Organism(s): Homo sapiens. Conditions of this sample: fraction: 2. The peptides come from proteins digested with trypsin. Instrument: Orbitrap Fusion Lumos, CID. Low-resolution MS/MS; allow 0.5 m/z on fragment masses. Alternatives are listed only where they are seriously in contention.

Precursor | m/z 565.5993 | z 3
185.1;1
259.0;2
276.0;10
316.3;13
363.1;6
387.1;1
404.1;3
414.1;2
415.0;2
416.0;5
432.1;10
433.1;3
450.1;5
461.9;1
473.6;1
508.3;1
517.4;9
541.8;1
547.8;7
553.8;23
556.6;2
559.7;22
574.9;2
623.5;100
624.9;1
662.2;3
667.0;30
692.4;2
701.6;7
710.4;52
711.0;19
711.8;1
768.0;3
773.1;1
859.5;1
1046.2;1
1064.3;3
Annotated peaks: 517.4 is y7++; 623.5 is y9++; 416.0 is y9+++; 667.0 is y10++; 710.4 is y11++; 768.0 is y12++; 276.0 is b2+; 363.1 is b3+; 450.1 is b4+; 662.2 is b6+; 1064.3 is b10+; 701.6 is y11-H2O++; 432.1 is b4-H2O+; 316.3 is y3++ or y6+++; 559.7 is precursor-H2O+++; 433.1 is b4-H2O+ iso1
Putative peptide: C(+57.02)DSSPDSAEDVRK(+229.16) (0.99)
Mods: carbamidomethylation on C1 and a TMT 6/10/11-plex tag on K13; Monoisotopic mass: 1693.7780 Da; Matched intensity: 79%; Cleavages seen: 6 of 12; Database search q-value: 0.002; Neutral mass: 1693.776 Da; Residues whose order the peaks leave open: P5-D6, S7-D10, V11-K13